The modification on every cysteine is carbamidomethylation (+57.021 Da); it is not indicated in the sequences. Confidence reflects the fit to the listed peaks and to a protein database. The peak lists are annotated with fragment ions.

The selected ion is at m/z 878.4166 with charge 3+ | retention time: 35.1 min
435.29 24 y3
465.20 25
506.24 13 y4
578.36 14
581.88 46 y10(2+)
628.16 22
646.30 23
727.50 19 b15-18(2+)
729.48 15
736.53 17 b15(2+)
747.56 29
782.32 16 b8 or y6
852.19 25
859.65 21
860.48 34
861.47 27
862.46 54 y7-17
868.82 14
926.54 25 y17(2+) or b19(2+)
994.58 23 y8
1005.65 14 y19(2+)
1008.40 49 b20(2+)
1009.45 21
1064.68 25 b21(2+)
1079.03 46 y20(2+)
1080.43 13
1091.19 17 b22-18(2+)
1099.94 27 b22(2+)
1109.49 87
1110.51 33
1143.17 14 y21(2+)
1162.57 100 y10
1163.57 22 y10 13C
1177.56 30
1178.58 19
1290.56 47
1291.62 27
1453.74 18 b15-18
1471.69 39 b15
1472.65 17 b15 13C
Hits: {"GGYAQFGTGTAQQGFPADPYLAPYR": 0.90}
PTMs: none
Chemical formula: C121H169N31O36
Error: -2.5 ppm
Bonds covered: 8 of 24
Observed mass: 2632.228 Da
Order taken from the database: G1-A4, G7-F15, P16-A17, D18-Y20, P23-R25

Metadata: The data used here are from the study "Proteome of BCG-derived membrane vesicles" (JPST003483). Source species: Mycobacterium tuberculosis variant bovis BCG. The sample was digested using trypsin. Instrument = LTQ Orbitrap Velos Pro. MS2 resolution: low (0.5 m/z tolerance).